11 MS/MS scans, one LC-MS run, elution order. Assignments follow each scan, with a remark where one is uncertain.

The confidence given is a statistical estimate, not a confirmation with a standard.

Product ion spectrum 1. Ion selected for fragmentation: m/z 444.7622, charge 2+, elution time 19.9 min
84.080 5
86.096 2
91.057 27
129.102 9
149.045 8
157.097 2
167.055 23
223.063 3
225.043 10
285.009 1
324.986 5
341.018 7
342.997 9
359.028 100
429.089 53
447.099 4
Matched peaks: 157.097 -> a2 | 84.080 -> imm. K-NH3 | 86.096 -> imm. L/I
Interpretation: SPKAGTSKL (confidence 0.60)

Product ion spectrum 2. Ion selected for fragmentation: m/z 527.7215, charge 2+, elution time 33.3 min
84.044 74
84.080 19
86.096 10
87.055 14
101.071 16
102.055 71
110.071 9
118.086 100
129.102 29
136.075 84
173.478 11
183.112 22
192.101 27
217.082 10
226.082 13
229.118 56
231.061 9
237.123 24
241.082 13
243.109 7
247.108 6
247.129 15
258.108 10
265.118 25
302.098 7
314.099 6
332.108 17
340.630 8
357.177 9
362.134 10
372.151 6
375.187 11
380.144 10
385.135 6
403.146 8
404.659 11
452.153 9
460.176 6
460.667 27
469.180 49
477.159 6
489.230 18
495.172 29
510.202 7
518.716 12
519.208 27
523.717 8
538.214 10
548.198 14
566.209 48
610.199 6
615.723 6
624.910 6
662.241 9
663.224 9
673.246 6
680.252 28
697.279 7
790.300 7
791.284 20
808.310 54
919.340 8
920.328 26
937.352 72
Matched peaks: 118.086 -> y1 | 247.129 -> y2 | 375.187 -> y3 | 489.230 -> y4 | 265.118 -> b2 | 380.144 -> b3 | 495.172 -> b4 | 566.209 -> b5 | 680.252 -> b6 | 808.310 -> b7 | 937.352 -> b8 | 229.118 -> y2-H2O | 357.177 -> y3-H2O | 247.108 -> b2-H2O | 362.134 -> b3-H2O | 477.159 -> b4-H2O | 548.198 -> b5-H2O | 662.241 -> b6-H2O | 663.224 -> b6-NH3 | 790.300 -> b7-H2O | 791.284 -> b7-NH3 | 919.340 -> b8-H2O | 920.328 -> b8-NH3 | 237.123 -> a2 | 538.214 -> a5 | 518.716 -> parent-H2O^2 | 519.208 -> parent-NH3^2 | 217.082 -> internal TD | 231.061 -> internal DD | 243.109 -> internal NQ | 258.108 -> internal QE | 302.098 -> internal DDA | 314.099 -> internal TDD-H2O | 332.108 -> internal TDD | 372.151 -> internal NQE | 403.146 -> internal TDDA | 84.044 -> imm. E-H2O | 87.055 -> imm. N | 101.071 -> imm. Q | 102.055 -> imm. E | 136.075 -> imm. Y
Interpretation: YTDDANQEV (confidence 0.99)
Error: +3.2 ppm | Share of listed intensity explained: 76% | Order not fixed by the main ion series: Y1-T2

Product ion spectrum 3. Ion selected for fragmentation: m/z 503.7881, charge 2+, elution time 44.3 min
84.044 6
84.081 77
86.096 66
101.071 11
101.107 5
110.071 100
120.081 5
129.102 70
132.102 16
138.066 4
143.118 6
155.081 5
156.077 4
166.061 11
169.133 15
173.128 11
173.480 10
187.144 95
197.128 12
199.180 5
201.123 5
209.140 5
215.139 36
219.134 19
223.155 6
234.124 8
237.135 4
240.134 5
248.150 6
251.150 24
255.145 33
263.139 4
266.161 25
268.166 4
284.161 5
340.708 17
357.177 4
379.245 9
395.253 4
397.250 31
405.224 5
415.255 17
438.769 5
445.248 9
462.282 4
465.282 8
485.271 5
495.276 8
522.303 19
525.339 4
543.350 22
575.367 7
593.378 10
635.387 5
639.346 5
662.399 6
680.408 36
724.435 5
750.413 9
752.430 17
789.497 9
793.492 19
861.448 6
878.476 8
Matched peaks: 255.145 -> y2 | 522.303 -> y5 | 635.387 -> y6 | 750.413 -> y7 | 878.476 -> y8 | 485.271 -> b4 | 639.346 -> b6 | 752.430 -> b7 | 445.248 -> b8^2 | 237.135 -> y2-H2O | 861.448 -> y8-NH3 | 240.134 -> b2-NH3 | 101.107 -> a1 | 724.435 -> a7 | 495.276 -> parent-NH3^2 | 268.166 -> internal LPG | 357.177 -> internal QDL | 405.224 -> internal PGIH | 84.044 -> imm. Q-NH3 | 84.081 -> imm. K-NH3 | 86.096 -> imm. L/I | 101.071 -> imm. Q | 110.071 -> imm. H
Interpretation: KQDLPGIHV (confidence 0.99)
Error: +0.9 ppm | Share of listed intensity explained: 40% | Order not fixed by the main ion series: P5-G6
Likely also present: TLIHKPVSL, charge 2, m/z 504.32; its peaks: 132.102 -> y1 | 215.139 -> b2 | 219.134 -> y2 | 415.255 -> y4 | 465.282 -> b4 | 543.350 -> y5 | 593.378 -> b5 | 680.408 -> y6 | 789.497 -> b7 | 793.492 -> y7

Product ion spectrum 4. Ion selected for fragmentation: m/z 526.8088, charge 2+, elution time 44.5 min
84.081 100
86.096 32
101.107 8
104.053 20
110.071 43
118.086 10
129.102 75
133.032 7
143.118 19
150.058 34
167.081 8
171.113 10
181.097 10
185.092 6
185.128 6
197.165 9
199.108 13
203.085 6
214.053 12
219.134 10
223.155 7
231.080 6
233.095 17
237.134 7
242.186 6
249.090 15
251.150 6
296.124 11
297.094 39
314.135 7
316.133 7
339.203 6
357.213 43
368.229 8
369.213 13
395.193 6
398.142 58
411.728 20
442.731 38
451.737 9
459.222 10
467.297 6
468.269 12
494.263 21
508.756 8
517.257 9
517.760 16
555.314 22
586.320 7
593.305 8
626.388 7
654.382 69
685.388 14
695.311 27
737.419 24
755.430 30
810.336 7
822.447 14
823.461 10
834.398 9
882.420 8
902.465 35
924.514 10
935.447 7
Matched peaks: 118.086 -> y1 | 368.229 -> y3 | 467.297 -> y4 | 823.461 -> y8 | 924.514 -> y9 | 586.320 -> b6 | 685.388 -> b7 | 822.447 -> b8 | 411.728 -> b8^2 | 468.269 -> b9^2 | 101.107 -> a1 | 84.081 -> imm. K-NH3 | 86.096 -> imm. L/I | 110.071 -> imm. H
Interpretation: KTLAGDVHIV (confidence 0.99)
Error: +0.4 ppm | Share of listed intensity explained: 25% | Order not fixed by the main ion series: L3-D6
Likely also present: KIDPTVTM[Oxidation]M, charge 2, m/z 526.26; its peaks: 150.058 -> y1 | 242.186 -> b2 | 297.094 -> y2 | 357.213 -> b3 | 398.142 -> y3 | 555.314 -> b5 | 654.382 -> b6 | 695.311 -> y6 | 755.430 -> b7 | 810.336 -> y7 | 902.465 -> b8

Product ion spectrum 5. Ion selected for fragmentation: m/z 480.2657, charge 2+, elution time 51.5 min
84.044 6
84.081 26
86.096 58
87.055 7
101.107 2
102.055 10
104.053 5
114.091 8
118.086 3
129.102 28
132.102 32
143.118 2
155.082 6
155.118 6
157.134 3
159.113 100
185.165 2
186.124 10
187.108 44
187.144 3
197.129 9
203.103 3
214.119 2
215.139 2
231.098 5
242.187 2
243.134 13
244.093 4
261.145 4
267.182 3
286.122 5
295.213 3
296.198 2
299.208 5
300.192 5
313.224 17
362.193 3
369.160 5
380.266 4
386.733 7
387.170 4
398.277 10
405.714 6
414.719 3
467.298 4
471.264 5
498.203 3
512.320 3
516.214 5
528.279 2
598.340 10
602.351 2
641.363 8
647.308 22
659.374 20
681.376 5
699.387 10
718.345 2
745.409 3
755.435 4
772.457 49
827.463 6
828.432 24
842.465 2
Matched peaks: 132.102 -> y1 | 261.145 -> y2 | 362.193 -> y3 | 647.308 -> y6 | 718.345 -> y7 | 242.187 -> b2 | 313.224 -> b3 | 467.298 -> b5 | 598.340 -> b6 | 699.387 -> b7 | 828.432 -> b8 | 414.719 -> b8^2 | 114.091 -> y1-H2O | 243.134 -> y2-H2O | 295.213 -> b3-H2O | 296.198 -> b3-NH3 | 197.129 -> b4-NH3^2 | 681.376 -> b7-H2O | 405.714 -> b8-H2O^2 | 101.107 -> a1 | 471.264 -> parent-H2O^2 | 286.122 -> internal PGM | 387.170 -> internal PGMT | 516.214 -> internal PGMTE | 84.044 -> imm. E-H2O | 84.081 -> imm. K-NH3 | 86.096 -> imm. L/I | 102.055 -> imm. E | 104.053 -> imm. M
Interpretation: KLAPGMTEI (confidence 0.99)
Error: +1.1 ppm | Share of listed intensity explained: 45% | Order not fixed by the main ion series: K1-L2, P4-G5

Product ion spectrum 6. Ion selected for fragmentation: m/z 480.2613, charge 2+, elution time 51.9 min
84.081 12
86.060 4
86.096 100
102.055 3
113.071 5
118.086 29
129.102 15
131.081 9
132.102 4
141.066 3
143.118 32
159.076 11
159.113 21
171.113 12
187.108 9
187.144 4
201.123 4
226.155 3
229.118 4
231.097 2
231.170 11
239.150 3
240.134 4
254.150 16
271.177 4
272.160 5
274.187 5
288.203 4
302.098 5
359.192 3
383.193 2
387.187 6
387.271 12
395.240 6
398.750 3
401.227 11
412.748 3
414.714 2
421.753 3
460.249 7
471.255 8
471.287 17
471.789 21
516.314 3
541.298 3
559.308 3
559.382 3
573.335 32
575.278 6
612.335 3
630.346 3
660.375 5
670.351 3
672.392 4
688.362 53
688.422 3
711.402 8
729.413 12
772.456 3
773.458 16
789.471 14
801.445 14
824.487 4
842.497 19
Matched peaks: 132.102 -> y1 | 288.203 -> y2 | 387.271 -> y3 | 516.314 -> y4 | 573.335 -> y5 | 688.362 -> y6 | 801.445 -> y7 | 401.227 -> y7^2 | 159.076 -> b2 | 272.160 -> b3 | 387.187 -> b4 | 414.714 -> b8^2 | 271.177 -> y2-NH3 | 670.351 -> y6-H2O | 141.066 -> b2-H2O | 254.150 -> b3-H2O | 131.081 -> a2 | 359.192 -> a4 | 471.255 -> parent-H2O^2 | 201.123 -> internal ID-CO | 229.118 -> internal ID | 302.098 -> internal DGE | 86.096 -> imm. L/I | 102.055 -> imm. E
Interpretation: GTIDGEVRL (confidence 0.99)
Error: -0.3 ppm | Share of listed intensity explained: 48% | Order not fixed by the main ion series: G1-T2

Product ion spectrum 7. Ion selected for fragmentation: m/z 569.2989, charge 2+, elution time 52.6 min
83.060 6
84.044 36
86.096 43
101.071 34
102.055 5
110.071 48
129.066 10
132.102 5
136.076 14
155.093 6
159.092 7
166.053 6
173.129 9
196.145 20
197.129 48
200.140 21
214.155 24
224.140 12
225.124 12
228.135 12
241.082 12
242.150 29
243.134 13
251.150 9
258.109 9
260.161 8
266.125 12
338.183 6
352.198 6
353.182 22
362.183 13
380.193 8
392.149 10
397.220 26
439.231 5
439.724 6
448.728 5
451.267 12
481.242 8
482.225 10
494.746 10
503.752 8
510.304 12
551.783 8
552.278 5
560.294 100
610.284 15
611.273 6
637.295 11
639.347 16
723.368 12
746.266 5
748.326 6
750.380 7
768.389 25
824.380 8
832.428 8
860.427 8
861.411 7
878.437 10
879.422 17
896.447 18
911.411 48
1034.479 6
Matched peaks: 132.102 -> y1 | 260.161 -> y2 | 397.220 -> y3 | 510.304 -> y4 | 639.347 -> y5 | 768.389 -> y6 | 896.447 -> y7 | 448.728 -> y7^2 | 242.150 -> b2 | 878.437 -> b7 | 439.724 -> b7^2 | 503.752 -> b8^2 | 243.134 -> y2-NH3 | 380.193 -> y3-NH3 | 750.380 -> y6-H2O | 879.422 -> y7-NH3 | 224.140 -> b2-H2O | 225.124 -> b2-NH3 | 352.198 -> b3-H2O | 353.182 -> b3-NH3 | 481.242 -> b4-H2O | 482.225 -> b4-NH3 | 610.284 -> b5-H2O | 611.273 -> b5-NH3 | 723.368 -> b6-H2O | 860.427 -> b7-H2O | 861.411 -> b7-NH3 | 494.746 -> b8-H2O^2 | 101.071 -> a1 | 214.155 -> a2 | 560.294 -> parent-H2O^2 | 251.150 -> internal LH | 258.109 -> internal QE | 266.125 -> internal HQ | 84.044 -> imm. E-H2O | 86.096 -> imm. L/I | 102.055 -> imm. E | 110.071 -> imm. H
Interpretation: QLQEELHQL (confidence 0.99)
Error: +0.6 ppm | Share of listed intensity explained: 67% | Order not fixed by the main ion series: Q1-L2

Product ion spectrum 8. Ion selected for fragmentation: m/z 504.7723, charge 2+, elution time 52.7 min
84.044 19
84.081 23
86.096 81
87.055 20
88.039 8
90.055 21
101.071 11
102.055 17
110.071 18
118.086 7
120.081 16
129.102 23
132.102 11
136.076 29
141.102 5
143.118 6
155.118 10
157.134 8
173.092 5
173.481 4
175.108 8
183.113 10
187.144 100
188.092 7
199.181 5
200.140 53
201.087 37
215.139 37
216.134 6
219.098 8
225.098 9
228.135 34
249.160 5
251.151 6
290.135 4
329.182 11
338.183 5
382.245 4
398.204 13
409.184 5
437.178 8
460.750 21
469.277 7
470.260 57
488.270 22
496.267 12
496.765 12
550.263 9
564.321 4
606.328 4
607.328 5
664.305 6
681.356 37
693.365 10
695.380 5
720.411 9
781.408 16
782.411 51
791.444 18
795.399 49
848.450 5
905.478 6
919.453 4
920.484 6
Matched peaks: 90.055 -> y1 | 219.098 -> y2 | 290.135 -> y3 | 781.408 -> y7 | 228.135 -> b2 | 606.328 -> b5 | 201.087 -> y2-H2O | 87.055 -> a1 | 200.140 -> a2 | 84.044 -> imm. E-H2O | 84.081 -> imm. K-NH3 | 86.096 -> imm. L/I | 102.055 -> imm. E | 136.076 -> imm. Y
Interpretation: NLSKYIAEA (confidence 0.98)
Error: +1.3 ppm | Share of listed intensity explained: 33% | Order not fixed by the main ion series: N1-L2, S3-Y5

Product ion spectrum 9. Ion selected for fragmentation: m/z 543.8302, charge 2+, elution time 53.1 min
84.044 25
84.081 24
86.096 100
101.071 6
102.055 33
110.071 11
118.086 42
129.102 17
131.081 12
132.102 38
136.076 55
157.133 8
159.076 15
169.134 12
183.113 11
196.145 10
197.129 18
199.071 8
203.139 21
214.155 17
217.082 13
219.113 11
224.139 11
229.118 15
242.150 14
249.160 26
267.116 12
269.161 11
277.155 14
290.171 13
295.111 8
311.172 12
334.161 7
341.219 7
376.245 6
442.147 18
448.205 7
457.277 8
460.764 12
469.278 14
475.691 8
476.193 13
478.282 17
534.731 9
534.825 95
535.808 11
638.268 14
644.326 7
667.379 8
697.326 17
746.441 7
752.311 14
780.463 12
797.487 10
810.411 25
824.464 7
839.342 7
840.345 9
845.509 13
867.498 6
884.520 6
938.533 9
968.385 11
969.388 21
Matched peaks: 132.102 -> y1 | 203.139 -> y2 | 290.171 -> y3 | 746.441 -> y8 | 845.509 -> y9 | 242.150 -> b2 | 341.219 -> b3 | 797.487 -> b8 | 884.520 -> b9 | 478.282 -> b10^2 | 224.139 -> b2-H2O | 667.379 -> b7-NH3 | 780.463 -> b8-NH3 | 867.498 -> b9-NH3 | 938.533 -> b10-NH3 | 469.278 -> b10-H2O^2 | 101.071 -> a1 | 214.155 -> a2 | 534.825 -> parent-H2O^2 | 84.044 -> imm. Q-NH3 | 84.081 -> imm. K-NH3 | 86.096 -> imm. L/I
Interpretation: QLVKSGAISAI (confidence 0.99)
Error: +1.3 ppm | Share of listed intensity explained: 44% | Order not fixed by the main ion series: Q1-L2, K4-I8
Likely also present: YMM[Oxidation]PVNSEV, charge 2, m/z 543.24; its peaks: 118.086 -> y1 | 295.111 -> b2 | 334.161 -> y3 | 442.147 -> b3 | 448.205 -> y4 | 638.268 -> b5 | 644.326 -> y6 | 752.311 -> b6 | 839.342 -> b7 | 968.385 -> b8

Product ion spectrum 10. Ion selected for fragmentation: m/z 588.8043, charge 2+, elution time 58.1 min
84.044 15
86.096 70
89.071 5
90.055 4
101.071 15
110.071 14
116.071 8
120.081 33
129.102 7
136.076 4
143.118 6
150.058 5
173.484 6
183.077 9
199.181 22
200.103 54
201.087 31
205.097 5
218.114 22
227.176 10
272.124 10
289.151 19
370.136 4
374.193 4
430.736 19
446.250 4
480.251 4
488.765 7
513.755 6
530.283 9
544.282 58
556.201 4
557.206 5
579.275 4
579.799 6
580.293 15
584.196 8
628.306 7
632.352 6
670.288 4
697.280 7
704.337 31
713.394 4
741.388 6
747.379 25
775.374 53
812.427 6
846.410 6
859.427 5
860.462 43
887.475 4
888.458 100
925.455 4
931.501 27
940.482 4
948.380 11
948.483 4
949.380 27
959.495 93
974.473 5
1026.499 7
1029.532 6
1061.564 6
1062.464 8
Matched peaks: 90.055 -> y1 | 218.114 -> y2 | 289.151 -> y3 | 859.427 -> y8 | 1029.532 -> y10 | 205.097 -> b2 | 704.337 -> b6 | 775.374 -> b7 | 888.458 -> b8 | 959.495 -> b9 | 480.251 -> b9^2 | 544.282 -> b10^2 | 200.103 -> y2-H2O | 201.087 -> y2-NH3 | 272.124 -> y3-NH3 | 747.379 -> a7 | 860.462 -> a8 | 931.501 -> a9 | 579.799 -> parent-H2O^2 | 580.293 -> parent-NH3^2 | 84.044 -> imm. Q-NH3 | 86.096 -> imm. L/I | 101.071 -> imm. Q | 120.081 -> imm. F
Interpretation: FGIDRDAIAQA (confidence 0.99)
Error: +0.5 ppm | Share of listed intensity explained: 71% | Order not fixed by the main ion series: D4-D6

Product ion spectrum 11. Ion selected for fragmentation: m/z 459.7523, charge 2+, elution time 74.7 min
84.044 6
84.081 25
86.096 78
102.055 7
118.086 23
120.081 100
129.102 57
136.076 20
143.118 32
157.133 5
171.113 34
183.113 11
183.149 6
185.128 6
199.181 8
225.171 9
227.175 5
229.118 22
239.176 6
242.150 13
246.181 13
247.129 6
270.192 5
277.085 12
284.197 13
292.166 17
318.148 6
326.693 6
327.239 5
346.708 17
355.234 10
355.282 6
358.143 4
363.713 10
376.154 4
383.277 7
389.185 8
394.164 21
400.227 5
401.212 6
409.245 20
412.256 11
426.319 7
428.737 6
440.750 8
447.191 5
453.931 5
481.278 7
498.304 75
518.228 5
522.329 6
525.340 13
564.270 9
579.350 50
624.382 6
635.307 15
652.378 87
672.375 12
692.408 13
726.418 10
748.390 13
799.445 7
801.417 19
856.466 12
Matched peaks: 118.086 -> y1 | 247.129 -> y2 | 394.164 -> y3 | 564.270 -> y5 | 635.307 -> y6 | 748.390 -> y7 | 171.113 -> b2 | 284.197 -> b3 | 355.234 -> b4 | 412.256 -> b5 | 525.340 -> b6 | 672.375 -> b7 | 801.417 -> b8 | 229.118 -> y2-H2O | 376.154 -> y3-H2O | 143.118 -> a2 | 327.239 -> a4 | 242.150 -> internal IAG | 318.148 -> internal GLM[Oxidation] | 389.185 -> internal AGLM[Oxidation] | 447.191 -> internal GLM[Oxidation]E | 84.044 -> imm. E-H2O | 86.096 -> imm. L/I | 102.055 -> imm. E
Interpretation: VAIAGLM[Oxidation]EV (confidence 0.99)
Error: +0.9 ppm | Share of listed intensity explained: 36% | Order not fixed by the main ion series: V1-A2
Likely also present: RLIDPGFGIYKV, charge 3, m/z 459.93; its peaks: 246.181 -> y2 | 270.192 -> b2 | 383.277 -> b3 | 409.245 -> y3 | 498.304 -> b4 | 522.329 -> y4 | 579.350 -> y5 | 652.378 -> b6 | 726.418 -> y6 | 799.445 -> b7 | 856.466 -> b8

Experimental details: The sample under study is from Homo sapiens. There was no protease digestion in this experiment. Spectra were acquired by HCD fragmentation; the instrument was Orbitrap Fusion.